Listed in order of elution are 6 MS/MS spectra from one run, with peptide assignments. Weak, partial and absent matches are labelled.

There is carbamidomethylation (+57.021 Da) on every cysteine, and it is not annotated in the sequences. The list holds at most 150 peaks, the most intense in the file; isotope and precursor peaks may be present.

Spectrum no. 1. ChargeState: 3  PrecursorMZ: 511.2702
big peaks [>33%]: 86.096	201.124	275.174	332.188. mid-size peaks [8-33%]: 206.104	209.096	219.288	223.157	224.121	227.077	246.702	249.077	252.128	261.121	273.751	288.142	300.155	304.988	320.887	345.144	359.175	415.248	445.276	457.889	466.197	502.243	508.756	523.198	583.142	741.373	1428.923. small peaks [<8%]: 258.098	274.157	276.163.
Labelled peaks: 275.174 y3, 332.188 y4, 445.276 y5, 201.124 b2, 300.155 IGE internal, 86.096 imm L/I
Matches:
- LSIGEGQQHHLGGAK - about even, 60%
- something unlisted - about even, 40%

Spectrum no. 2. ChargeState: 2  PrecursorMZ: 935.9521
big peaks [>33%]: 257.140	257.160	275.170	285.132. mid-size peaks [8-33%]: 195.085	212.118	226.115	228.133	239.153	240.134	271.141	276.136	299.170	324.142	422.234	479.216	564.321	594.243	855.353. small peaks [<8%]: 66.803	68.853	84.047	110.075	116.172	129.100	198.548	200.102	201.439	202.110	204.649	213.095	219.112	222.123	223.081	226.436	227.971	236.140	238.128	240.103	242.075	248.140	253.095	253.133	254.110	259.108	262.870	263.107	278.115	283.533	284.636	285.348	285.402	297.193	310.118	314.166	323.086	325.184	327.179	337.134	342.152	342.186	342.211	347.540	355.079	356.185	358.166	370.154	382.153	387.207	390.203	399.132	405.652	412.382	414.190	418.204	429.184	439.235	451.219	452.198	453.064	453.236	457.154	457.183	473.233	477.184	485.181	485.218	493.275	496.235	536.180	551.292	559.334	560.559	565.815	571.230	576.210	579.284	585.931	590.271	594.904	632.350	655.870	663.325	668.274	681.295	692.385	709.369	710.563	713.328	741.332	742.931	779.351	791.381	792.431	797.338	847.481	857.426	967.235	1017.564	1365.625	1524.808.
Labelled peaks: 275.170 y2, 422.234 y3, 493.275 y4, 564.321 y5, 692.385 y6, 285.132 b2, 342.152 b3, 479.216 b4, 594.243 b5, 855.353 b7, 590.271 b10²⁺, 129.100 y1-H2O, 257.160 y2-H2O, 324.142 b3-H2O, 681.295 b12-NH3²⁺, 257.140 a2, 314.166 a3, 451.219 a4, 195.085 GH internal, 200.102 QA internal, 219.112 AF internal, 228.133 QV internal, 248.140 FQ-CO internal, 253.095 HD internal, 271.141 QAA internal, 276.136 FQ internal, 299.170 VQA internal, 325.184 PQV internal, 418.204 QAAF internal, 457.183 FGHD internal
Matches:
- HFGHDFNPQVQAAFQK - almost certain, 99%
Chemical formula: C86H119N25O23 | Theoretical neutral mass: 1869.8911 Da

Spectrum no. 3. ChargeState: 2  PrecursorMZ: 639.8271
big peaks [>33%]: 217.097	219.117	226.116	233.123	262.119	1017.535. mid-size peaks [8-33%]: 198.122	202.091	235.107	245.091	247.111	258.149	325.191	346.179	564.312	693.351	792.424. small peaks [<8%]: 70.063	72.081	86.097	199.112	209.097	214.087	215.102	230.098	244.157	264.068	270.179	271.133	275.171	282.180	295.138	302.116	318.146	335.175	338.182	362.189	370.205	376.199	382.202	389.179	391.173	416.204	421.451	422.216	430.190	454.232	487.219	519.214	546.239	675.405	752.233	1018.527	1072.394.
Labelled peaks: nothing assigned
Matches: no peptide assigned

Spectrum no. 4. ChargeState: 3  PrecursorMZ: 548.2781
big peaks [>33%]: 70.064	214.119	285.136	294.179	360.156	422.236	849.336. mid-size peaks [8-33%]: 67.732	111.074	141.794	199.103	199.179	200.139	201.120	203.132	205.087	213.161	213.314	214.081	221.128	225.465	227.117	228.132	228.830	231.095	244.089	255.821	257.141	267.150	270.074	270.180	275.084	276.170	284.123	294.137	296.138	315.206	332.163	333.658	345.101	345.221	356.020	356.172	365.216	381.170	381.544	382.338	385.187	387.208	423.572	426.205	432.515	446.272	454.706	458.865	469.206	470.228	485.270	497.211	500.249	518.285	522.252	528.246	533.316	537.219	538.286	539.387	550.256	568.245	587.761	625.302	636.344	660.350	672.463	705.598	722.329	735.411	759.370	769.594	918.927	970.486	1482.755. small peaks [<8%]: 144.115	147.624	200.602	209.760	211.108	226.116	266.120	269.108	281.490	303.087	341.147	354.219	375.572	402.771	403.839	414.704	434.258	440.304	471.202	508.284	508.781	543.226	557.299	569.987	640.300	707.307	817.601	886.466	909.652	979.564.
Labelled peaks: 294.179 y2, 365.216 y3, 422.236 y4, 636.344 y6, 735.411 y7, 381.170 b4, 528.246 b5, 454.706 b9²⁺, 276.170 y2-H2O, 500.249 a5, 70.064 imm P
Matches:
- PAPDFHATAVVDGAFK - less likely, 35%
- something unlisted - more likely than not, 65%

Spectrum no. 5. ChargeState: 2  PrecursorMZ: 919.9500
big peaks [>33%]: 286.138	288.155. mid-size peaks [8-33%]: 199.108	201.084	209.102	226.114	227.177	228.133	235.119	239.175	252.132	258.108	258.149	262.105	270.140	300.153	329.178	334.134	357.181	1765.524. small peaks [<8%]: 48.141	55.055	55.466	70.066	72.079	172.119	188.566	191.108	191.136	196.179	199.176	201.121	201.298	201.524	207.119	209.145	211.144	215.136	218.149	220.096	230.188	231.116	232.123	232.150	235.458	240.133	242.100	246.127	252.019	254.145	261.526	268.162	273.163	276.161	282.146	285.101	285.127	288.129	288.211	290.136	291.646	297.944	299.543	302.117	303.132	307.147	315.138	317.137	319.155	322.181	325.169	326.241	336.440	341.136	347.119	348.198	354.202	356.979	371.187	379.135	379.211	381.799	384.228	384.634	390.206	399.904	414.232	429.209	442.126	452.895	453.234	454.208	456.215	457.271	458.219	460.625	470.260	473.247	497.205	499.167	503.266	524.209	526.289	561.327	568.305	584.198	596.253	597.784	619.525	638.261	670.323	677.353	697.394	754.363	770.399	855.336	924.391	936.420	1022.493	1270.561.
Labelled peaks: 288.155 y3, 286.138 b3, 357.181 b4, 470.260 b5, 770.399 b8, 270.140 y3-H2O, 258.149 a3, 258.108 ADA internal, 300.153 DAL internal, 379.211 AVAH internal, 414.232 ALTQ internal, 70.066 imm P, 72.079 imm V
Matches:
- VADALTQAVAHMDDLPTA - about even, 40%
- something unlisted - about even, 60%

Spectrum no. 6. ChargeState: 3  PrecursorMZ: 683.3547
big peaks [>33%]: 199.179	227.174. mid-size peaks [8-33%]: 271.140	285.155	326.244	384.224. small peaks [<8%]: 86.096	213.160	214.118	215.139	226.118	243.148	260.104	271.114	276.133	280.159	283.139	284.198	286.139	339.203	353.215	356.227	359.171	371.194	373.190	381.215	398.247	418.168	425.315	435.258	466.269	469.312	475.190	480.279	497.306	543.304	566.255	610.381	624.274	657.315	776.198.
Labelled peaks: 418.168 y3, 475.190 y4, 227.174 b2, 284.198 b3, 398.247 b4, 497.306 b5, 610.381 b6, 381.215 b4-NH3, 480.279 b5-NH3, 199.179 a2, 469.312 a5, 213.160 VL internal, 214.118 NV internal, 260.104 VC internal, 271.140 GNV internal, 285.155 LGN internal, 359.171 VCV internal, 373.190 LVC internal, 384.224 LGNV internal, 86.096 imm L/I
Matches:
- LLGNVLVCVLAHHFGHDF - more likely than not, 75%
- something unlisted - less likely, 25%

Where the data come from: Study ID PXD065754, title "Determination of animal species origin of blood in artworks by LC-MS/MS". The protease used was trypsin. For these measurements the instrument was timsTOF HT.